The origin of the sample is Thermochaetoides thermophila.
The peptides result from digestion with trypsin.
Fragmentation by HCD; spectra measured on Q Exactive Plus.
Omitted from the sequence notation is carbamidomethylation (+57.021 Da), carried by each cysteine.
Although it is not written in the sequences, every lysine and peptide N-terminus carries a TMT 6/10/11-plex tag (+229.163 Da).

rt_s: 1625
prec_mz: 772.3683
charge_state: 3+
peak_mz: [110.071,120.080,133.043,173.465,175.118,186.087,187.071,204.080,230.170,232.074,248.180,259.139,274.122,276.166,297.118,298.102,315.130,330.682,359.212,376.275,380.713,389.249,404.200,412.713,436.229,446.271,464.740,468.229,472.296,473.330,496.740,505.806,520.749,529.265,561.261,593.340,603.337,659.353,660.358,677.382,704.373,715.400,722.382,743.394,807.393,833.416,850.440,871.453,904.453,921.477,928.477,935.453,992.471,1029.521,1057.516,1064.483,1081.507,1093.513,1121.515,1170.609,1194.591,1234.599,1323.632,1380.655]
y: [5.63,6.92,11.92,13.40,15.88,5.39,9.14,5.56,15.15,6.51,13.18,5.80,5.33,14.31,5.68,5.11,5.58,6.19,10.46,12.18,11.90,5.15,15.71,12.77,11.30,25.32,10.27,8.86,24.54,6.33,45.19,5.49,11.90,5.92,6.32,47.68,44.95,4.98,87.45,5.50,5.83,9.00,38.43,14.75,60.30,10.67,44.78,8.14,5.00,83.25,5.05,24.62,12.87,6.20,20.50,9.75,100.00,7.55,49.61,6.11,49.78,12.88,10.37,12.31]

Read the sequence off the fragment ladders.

Taking the precursor at m/z 772.3683 with its charge of 3+, we get a neutral mass of 2314.083 Da.

For the y series, read from the C-terminus and start from water plus a proton (19.018):
y1 175.118: +156.100 = R
y2 276.166: +101.048 = T
y3 389.249: +113.083 = L/I
y4 446.271: +57.022 = G
y5 593.340: +147.069 = F
y6 722.382: +129.042 = E
y7 850.440: +128.058 = Q
y8 921.477: +71.037 = A
y9 1081.507: +160.030 = C(+57.02)
y10 1194.591: +113.084 = L/I
y11 1323.632: +129.041 = E
y12 1380.655: +57.023 = G
From: last y ion; to: whole peptide (MH+); difference: 934.44 = an open gap

b ladder as read from the N-terminus, with a proton (1.007) as the base:
b1 359.212: +358.205 = E with the terminal +229.16
b2 472.296: +113.084 = L/I
b3 603.337: +131.041 = M
b4 660.358: +57.021 = G
b5 807.393: +147.035 = M(+15.99)
b6 935.453: +128.060 = Q
b7 992.471: +57.018 = G
b8 1121.515: +129.044 = E
b9 1234.599: +113.084 = L/I

The spectrum matches ELMGM(ox)QGELCAQEFGLTR, whose calculated mass is 2314.096 Da. The masses do not tell L from I, so that choice is not read from the ladders.

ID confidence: almost certain
Ions assigned: y9 (1081.507), b4 (660.358), y8 (921.477), b5 (807.393), y10 (1194.591), b8 (1121.515), y5 (593.340), b3 (603.337), y7 (850.440), y6 (722.382), y4 (446.271), b6 (935.453), b2 (472.296), b8-CH4SO (1057.516), y1 (175.118), intact tag (230.170), b5-CH4SO (743.394), y2 (276.166), b9 (1234.599), b7 (992.471), y12 (1380.655), immonium C(cam) (133.043), y7-NH3 (833.416), b1 (359.212), y11 (1323.632), y9-NH3 (1064.483), int. GE (187.071), b6-CH4SO (871.453), a8 (1093.513), immonium F (120.080), int. CA (232.074), y6-H2O (704.373), y2-NH3 (259.139), int. QGE-H2O (297.118), int. QGE (315.130), int. CA-CO (204.080), int. QG (186.087), int. LC (274.122), y3 (389.249), b7-CH4SO (928.477), y8-NH3 (904.453)